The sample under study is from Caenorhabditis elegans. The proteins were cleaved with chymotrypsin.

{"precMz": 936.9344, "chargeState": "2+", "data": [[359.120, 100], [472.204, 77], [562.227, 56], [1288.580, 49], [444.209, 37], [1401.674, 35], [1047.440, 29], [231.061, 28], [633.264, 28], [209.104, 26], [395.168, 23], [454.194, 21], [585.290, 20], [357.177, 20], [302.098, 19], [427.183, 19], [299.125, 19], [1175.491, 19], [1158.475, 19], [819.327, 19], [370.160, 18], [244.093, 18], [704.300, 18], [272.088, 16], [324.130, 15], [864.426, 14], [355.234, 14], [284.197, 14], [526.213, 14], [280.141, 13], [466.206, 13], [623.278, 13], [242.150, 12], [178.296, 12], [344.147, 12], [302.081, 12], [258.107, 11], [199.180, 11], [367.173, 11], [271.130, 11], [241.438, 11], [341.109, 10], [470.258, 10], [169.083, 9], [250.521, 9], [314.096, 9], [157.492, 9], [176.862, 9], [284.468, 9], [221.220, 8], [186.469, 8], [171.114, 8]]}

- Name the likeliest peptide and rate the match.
  DDAGLILQEVDAAHADGY
Conf.: confident, 99%

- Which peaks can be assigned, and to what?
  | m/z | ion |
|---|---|
| 171.114 | internal GL |
| 209.104 | internal AH |
| 231.061 | b2 |
| 242.150 | internal LQ |
| 244.093 | internal DAG |
| 258.107 | internal QE |
| 280.141 | internal AAH |
| 284.197 | internal GLI |
| 302.098 | b3 |
| 324.130 | internal HAD |
| 341.109 | b4-H2O |
| 344.147 | internal EVD |
| 355.234 | internal ILQ |
| 357.177 | internal QEV |
| 359.120 | b4 |
| 395.168 | internal DAAH |
| 444.209 | a5 |
| 454.194 | b5-H2O |
| 470.258 | internal LQEV |
| 472.204 | b5 |
| 562.227 | y5 |
| 585.290 | b6 |
| 633.264 | y6 |
| 704.300 | y7 |
| 819.327 | y8 |
| 1047.440 | y10 |
| 1158.475 | y11-NH3 |
| 1175.491 | y11 |
| 1288.580 | y12 |
| 1401.674 | y13 |

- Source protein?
  Nucleolar protein 56 (nol-56, Q21276), residues 25 to 42.

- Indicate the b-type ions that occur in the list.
  b2, b3, b4, b5 and b6.

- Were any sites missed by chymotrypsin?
  After L5 and L7; 2 in total.

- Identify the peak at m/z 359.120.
  Peak at m/z 359.120, assigned b4: the first 4 residues (DDAG), charge 1+.